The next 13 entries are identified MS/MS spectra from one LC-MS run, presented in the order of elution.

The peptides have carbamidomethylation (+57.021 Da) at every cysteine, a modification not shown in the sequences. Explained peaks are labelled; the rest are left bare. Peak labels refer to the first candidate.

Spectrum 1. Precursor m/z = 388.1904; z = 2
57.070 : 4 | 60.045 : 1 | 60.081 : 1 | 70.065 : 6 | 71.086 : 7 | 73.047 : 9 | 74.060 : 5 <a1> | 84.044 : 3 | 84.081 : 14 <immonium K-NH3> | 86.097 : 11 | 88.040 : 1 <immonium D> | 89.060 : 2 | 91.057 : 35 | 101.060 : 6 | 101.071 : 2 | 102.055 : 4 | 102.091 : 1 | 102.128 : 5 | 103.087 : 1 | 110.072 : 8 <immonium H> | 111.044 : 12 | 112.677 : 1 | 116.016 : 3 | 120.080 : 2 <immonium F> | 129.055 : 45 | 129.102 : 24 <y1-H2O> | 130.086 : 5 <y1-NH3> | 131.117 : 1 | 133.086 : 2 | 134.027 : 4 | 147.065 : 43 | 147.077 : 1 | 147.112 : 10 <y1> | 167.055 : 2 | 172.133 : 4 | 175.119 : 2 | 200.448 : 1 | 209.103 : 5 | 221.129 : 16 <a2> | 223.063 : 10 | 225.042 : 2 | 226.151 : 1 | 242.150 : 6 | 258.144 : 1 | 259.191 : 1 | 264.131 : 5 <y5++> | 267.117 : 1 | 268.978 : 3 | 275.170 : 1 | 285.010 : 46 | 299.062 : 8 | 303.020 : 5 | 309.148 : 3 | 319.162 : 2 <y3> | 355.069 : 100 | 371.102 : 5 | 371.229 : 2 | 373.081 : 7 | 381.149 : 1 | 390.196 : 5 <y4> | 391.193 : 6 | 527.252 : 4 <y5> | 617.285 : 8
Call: TFHAGDK
Match confidence: very likely
Mods: none | Calculated monoisotopic mass: 774.3661 Da | Protein's organism: Helicobacter pylori | Measured neutral mass: 774.366 Da

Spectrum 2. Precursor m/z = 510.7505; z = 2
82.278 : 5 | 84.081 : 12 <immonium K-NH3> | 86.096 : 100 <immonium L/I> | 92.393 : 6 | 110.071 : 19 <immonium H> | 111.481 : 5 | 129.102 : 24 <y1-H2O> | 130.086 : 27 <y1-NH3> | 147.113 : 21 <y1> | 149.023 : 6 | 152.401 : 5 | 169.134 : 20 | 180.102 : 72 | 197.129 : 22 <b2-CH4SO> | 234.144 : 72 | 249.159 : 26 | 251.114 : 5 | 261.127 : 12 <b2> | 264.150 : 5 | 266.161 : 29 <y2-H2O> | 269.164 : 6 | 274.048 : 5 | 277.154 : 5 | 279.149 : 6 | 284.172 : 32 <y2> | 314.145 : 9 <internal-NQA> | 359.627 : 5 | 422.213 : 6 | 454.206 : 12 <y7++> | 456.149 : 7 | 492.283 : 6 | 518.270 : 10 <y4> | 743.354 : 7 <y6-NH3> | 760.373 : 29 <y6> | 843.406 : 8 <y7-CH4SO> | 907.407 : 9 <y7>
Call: IM(ox)NQAYHK
Match confidence: near certain
Mods: oxidation on M2 | Calculated monoisotopic mass: 1019.4859 Da | Measured neutral mass: 1019.486 Da

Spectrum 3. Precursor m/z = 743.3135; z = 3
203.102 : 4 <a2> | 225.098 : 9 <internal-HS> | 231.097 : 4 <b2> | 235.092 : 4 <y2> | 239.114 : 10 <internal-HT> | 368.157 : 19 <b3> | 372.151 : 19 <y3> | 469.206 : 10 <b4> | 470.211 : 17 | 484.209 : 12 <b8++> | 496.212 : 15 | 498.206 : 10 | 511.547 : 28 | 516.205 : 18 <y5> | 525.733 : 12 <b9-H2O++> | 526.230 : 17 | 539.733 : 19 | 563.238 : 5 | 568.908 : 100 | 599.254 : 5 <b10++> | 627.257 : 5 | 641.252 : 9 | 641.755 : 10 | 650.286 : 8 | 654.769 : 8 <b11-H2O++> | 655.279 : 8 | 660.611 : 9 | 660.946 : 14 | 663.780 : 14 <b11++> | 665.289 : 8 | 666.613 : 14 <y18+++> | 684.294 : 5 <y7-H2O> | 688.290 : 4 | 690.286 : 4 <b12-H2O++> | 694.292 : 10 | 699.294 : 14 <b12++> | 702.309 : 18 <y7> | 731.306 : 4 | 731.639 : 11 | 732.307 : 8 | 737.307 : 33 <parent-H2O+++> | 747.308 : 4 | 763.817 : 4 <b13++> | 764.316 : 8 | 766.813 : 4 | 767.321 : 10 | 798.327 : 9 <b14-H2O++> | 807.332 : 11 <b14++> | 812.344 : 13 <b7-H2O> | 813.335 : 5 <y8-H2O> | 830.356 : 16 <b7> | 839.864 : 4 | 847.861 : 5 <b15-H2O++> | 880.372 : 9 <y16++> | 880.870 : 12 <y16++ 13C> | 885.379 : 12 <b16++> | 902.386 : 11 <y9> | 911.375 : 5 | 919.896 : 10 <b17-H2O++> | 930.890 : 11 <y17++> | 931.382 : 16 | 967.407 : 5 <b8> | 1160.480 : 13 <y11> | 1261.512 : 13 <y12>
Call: TEHTHSHHTEEAESVGSHSE
Match confidence: near certain
Mods: none | Calculated monoisotopic mass: 2226.9162 Da | Protein's organism: Helicobacter pylori | Measured neutral mass: 2226.919 Da

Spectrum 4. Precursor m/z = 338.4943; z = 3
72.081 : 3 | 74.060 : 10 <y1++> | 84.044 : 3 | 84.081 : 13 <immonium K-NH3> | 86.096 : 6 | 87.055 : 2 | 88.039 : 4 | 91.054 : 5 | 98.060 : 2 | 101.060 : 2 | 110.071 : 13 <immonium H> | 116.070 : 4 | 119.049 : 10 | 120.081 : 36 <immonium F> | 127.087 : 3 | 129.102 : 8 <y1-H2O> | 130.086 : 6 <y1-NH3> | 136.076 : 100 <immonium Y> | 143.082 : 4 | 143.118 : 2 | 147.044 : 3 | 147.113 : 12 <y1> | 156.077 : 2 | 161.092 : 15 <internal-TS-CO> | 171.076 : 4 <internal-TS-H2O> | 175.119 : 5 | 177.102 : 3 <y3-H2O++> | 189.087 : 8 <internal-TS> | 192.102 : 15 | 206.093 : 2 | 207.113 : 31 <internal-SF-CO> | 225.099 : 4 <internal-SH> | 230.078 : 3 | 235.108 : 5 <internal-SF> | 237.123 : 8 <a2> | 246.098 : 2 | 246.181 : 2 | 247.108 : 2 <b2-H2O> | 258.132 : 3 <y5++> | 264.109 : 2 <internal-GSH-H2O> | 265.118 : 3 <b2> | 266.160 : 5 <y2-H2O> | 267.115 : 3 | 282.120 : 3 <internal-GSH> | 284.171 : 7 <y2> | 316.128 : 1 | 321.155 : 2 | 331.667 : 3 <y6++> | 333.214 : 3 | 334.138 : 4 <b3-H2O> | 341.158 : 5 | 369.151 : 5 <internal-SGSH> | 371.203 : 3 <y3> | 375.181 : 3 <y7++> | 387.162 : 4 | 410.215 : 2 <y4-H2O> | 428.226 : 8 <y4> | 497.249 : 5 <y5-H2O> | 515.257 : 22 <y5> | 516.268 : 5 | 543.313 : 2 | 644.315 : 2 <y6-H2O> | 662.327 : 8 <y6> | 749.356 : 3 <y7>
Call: YTSFSGSHK
Match confidence: near certain
Mods: none | Calculated monoisotopic mass: 1012.4614 Da | Protein's organism: Helicobacter pylori | Measured neutral mass: 1012.461 Da

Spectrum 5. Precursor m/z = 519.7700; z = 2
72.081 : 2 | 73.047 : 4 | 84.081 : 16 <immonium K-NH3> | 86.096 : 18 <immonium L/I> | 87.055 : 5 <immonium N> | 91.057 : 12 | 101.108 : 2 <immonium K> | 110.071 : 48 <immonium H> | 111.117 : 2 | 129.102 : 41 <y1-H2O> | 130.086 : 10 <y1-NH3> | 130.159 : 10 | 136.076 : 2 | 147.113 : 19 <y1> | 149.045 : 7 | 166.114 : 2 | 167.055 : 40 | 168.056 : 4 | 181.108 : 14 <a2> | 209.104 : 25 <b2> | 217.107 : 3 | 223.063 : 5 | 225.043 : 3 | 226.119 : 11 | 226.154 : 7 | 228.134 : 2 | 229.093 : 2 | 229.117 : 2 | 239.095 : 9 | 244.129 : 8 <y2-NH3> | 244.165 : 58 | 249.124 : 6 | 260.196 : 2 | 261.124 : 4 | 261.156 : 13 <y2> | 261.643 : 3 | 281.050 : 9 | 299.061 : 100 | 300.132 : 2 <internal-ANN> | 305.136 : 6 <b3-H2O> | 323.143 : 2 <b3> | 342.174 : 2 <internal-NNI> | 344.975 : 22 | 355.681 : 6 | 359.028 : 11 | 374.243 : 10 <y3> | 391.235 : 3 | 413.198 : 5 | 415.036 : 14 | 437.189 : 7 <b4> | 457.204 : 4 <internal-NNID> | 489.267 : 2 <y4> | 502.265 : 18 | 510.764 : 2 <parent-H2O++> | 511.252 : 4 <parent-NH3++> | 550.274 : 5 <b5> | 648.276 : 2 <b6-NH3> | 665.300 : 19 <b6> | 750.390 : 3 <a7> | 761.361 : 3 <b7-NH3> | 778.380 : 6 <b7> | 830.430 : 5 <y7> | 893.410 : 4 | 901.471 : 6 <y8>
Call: HANNIDLNK
Match confidence: near certain
Mods: none | Calculated monoisotopic mass: 1037.5254 Da | Measured neutral mass: 1037.525 Da

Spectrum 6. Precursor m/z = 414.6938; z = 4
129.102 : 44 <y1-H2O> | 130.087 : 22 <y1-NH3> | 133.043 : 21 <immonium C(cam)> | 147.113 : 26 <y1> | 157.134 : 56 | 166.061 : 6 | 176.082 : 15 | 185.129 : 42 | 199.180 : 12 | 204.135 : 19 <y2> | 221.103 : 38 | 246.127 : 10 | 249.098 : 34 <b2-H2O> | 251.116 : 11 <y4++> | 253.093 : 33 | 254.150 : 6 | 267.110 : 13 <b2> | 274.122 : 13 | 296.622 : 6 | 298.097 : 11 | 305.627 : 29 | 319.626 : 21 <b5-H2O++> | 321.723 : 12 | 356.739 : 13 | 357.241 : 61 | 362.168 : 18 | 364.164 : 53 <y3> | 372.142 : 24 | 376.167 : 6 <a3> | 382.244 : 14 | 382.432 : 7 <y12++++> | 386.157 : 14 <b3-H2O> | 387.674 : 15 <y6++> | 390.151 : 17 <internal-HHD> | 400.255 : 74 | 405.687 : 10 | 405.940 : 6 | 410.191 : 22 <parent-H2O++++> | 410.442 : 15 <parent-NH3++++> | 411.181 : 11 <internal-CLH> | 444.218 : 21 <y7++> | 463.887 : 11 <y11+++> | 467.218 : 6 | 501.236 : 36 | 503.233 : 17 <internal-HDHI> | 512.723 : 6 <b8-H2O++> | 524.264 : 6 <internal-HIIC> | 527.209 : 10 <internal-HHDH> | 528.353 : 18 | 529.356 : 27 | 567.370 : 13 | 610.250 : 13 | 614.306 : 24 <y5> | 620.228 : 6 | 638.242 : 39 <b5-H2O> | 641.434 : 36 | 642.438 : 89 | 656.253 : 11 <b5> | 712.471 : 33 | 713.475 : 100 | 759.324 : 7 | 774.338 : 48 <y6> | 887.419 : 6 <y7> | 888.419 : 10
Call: EHHDHIICLHCGK
Match confidence: near certain
Mods: only the fixed ones | Calculated monoisotopic mass: 1654.7457 Da | Protein's organism: Helicobacter pylori | Measured neutral mass: 1654.746 Da

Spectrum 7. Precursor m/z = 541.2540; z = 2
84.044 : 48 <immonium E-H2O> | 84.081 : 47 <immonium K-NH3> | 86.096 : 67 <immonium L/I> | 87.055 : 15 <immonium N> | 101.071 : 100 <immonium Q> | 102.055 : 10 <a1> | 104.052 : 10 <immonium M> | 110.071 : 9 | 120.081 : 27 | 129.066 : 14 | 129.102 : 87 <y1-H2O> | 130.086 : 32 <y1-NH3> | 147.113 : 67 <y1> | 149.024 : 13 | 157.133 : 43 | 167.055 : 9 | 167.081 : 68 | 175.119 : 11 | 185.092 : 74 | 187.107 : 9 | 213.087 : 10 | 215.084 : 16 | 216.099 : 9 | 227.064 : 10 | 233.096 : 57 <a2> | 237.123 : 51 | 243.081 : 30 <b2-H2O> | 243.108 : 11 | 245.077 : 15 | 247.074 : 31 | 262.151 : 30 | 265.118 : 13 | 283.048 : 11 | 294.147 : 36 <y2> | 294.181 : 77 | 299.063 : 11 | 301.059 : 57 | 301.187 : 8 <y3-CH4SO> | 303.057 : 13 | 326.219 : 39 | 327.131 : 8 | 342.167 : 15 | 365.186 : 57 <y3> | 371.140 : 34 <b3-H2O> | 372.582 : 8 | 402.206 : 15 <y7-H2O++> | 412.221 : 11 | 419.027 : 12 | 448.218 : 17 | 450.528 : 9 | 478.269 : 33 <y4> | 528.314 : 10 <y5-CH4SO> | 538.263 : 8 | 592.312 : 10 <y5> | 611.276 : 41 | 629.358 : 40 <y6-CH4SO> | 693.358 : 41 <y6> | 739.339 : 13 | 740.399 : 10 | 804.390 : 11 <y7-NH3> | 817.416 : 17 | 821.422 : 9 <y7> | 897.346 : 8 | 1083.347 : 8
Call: EMQTNIAM(ox)K
Match confidence: near certain
Mods: oxidation on M8 | Calculated monoisotopic mass: 1080.4944 Da | Protein's organism: Helicobacter pylori | Measured neutral mass: 1080.493 Da

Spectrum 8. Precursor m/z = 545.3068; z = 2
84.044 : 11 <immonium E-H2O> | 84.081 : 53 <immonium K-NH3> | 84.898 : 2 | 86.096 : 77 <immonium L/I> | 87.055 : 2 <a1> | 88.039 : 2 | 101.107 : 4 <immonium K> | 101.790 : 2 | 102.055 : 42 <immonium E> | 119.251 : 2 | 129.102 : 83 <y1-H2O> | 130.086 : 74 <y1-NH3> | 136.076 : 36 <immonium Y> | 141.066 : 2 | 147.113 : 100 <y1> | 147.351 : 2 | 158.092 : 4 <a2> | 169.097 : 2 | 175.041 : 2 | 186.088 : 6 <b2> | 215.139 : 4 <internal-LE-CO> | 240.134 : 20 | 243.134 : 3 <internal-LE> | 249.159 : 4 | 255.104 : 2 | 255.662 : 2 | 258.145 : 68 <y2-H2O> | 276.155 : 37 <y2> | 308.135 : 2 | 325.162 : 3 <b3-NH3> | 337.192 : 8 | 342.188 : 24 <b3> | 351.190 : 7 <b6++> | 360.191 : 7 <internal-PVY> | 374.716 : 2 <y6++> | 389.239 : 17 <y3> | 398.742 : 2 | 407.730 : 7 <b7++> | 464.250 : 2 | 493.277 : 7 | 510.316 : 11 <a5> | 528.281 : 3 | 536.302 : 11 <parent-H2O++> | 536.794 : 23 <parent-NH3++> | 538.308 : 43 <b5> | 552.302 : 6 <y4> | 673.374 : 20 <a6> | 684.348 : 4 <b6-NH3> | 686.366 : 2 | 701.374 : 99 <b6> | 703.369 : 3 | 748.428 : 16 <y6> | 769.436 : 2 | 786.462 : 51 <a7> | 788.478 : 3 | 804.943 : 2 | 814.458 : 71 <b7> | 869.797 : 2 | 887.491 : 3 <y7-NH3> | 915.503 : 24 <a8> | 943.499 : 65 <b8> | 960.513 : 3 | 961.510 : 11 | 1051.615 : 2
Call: NARPVYLEK
Match confidence: near certain
Mods: none | Calculated monoisotopic mass: 1088.5978 Da | Protein's organism: Helicobacter pylori | Measured neutral mass: 1088.599 Da

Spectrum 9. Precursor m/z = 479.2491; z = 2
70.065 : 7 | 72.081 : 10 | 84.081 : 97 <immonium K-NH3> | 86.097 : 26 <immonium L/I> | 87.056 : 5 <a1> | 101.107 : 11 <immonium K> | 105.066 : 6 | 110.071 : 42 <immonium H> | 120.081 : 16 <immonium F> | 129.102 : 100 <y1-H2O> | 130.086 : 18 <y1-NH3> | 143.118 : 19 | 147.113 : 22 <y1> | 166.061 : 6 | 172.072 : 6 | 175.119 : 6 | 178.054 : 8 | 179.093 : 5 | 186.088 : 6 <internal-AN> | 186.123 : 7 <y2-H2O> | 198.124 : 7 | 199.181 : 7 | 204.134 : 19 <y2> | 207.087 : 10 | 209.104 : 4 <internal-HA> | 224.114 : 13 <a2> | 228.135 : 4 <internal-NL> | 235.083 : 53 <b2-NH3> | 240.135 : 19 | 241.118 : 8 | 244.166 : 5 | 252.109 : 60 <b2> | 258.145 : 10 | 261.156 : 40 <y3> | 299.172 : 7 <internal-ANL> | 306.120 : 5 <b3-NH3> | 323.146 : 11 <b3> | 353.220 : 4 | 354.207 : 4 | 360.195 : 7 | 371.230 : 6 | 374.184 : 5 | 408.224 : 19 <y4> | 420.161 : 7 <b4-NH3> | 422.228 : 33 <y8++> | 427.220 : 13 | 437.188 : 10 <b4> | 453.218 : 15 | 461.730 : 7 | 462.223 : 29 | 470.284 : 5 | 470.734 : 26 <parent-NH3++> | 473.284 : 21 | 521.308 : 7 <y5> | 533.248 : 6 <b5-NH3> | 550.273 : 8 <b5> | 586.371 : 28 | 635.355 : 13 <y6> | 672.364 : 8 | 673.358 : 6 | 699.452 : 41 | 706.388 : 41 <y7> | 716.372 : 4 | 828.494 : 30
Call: NHANLFGGK
Match confidence: near certain
Mods: none | Calculated monoisotopic mass: 956.4828 Da | Measured neutral mass: 956.484 Da

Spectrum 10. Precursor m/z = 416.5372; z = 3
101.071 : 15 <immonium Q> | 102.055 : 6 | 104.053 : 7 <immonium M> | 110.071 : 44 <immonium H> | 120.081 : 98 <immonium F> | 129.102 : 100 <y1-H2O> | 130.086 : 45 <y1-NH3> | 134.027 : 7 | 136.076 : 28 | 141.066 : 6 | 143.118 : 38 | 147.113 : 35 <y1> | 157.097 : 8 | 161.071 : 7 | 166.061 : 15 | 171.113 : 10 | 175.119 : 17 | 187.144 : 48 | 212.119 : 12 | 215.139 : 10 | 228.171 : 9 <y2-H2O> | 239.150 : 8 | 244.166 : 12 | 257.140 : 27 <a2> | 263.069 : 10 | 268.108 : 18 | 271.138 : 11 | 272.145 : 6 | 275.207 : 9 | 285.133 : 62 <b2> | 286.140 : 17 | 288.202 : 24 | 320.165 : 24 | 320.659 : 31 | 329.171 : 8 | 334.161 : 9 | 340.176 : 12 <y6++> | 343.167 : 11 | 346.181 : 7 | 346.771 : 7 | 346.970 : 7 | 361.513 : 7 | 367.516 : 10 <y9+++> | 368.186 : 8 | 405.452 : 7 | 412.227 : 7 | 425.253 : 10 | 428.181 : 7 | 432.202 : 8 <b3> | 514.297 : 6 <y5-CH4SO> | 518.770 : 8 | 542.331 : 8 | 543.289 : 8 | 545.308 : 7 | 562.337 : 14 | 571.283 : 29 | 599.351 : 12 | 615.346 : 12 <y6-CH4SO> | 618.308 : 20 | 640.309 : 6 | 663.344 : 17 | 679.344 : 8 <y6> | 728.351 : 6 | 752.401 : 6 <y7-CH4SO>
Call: FHFHTM(ox)QGVK
Match confidence: very likely
Mods: oxidation on M6 | Calculated monoisotopic mass: 1246.5917 Da | Protein's organism: Helicobacter pylori | Measured neutral mass: 1246.590 Da

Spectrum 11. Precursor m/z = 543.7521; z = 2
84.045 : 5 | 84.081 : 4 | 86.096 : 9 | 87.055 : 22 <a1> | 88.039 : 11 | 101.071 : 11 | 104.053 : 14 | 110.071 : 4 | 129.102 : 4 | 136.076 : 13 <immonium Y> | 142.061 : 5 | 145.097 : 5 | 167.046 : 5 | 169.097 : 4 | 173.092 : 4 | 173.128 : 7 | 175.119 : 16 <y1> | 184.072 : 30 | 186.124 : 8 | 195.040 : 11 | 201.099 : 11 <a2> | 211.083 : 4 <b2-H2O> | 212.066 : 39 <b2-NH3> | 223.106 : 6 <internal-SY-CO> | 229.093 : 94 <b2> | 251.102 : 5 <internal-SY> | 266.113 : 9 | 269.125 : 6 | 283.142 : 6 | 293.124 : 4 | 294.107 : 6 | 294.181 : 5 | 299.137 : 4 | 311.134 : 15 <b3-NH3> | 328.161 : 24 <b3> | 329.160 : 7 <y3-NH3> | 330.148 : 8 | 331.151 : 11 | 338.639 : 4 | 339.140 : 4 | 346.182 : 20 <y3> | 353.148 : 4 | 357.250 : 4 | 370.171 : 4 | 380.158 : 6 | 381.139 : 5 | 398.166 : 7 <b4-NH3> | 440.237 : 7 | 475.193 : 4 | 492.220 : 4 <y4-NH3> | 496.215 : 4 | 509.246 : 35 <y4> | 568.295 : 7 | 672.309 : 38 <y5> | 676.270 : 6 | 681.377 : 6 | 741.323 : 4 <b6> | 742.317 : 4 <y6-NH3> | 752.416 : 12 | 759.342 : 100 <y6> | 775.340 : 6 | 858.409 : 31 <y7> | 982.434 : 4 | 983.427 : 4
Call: NNVSYYGNR
Match confidence: near certain
Mods: none | Calculated monoisotopic mass: 1085.4890 Da | Measured neutral mass: 1085.490 Da
Likely interfering peptide: M(ox)DREQVVALQHQR (3+, m/z 542.61): y3 (440.237) | y4 (568.295) | b5 (676.270) | y5 (681.377) | y6 (752.416) | b6 (775.340)

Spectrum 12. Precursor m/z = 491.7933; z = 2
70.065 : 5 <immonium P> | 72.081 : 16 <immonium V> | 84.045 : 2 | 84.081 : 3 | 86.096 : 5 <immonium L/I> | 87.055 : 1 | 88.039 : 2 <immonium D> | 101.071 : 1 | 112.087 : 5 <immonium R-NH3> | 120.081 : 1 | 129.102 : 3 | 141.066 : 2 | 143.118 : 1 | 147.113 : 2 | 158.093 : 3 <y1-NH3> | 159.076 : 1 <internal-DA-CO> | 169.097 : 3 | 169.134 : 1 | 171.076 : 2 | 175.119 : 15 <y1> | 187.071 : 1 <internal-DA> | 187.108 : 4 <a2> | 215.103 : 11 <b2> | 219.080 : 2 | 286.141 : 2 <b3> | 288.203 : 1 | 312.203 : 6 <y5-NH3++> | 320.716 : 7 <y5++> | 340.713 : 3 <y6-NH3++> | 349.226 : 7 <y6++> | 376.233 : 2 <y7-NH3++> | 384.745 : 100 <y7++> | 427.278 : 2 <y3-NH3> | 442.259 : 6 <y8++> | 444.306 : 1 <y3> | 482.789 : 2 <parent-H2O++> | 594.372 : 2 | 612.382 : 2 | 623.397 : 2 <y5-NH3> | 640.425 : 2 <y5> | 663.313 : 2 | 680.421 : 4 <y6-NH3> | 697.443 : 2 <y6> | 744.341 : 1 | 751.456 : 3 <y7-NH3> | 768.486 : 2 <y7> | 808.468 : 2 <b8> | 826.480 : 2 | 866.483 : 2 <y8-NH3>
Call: VDAGPVLRR
Match confidence: near certain
Mods: none | Calculated monoisotopic mass: 981.5720 Da | Protein's organism: Helicobacter pylori | Measured neutral mass: 981.572 Da

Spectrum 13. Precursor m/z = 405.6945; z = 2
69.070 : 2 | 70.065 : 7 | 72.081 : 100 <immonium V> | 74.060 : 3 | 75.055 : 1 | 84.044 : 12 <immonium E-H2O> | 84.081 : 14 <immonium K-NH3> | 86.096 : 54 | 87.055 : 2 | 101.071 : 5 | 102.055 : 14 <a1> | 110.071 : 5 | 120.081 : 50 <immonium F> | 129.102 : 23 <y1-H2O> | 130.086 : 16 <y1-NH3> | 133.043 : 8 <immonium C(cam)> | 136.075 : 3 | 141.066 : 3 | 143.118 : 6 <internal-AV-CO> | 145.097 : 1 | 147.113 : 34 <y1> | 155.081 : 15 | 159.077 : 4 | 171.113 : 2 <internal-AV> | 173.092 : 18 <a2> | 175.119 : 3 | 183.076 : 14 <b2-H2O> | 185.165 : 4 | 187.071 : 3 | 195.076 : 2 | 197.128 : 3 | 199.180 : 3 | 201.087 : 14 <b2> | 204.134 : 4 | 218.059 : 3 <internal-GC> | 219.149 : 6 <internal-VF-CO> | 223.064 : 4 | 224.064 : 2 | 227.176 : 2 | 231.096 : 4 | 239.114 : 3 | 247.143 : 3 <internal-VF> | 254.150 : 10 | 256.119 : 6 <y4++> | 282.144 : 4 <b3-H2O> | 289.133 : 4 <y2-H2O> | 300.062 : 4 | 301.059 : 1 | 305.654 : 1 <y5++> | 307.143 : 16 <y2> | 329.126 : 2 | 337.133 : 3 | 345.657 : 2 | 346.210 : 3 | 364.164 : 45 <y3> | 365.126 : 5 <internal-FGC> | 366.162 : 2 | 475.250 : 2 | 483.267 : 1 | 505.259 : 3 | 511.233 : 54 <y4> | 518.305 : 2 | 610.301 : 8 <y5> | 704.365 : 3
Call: EAVFGCK
Match confidence: near certain
Mods: only the fixed ones | Calculated monoisotopic mass: 809.3742 Da | Protein's organism: Helicobacter pylori | Measured neutral mass: 809.374 Da

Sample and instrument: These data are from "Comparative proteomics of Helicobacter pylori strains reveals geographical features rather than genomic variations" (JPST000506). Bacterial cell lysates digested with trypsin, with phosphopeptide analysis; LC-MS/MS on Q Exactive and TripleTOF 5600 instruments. Sample conditions: organism: Helicobacter pylori. Digestion enzyme: trypsin.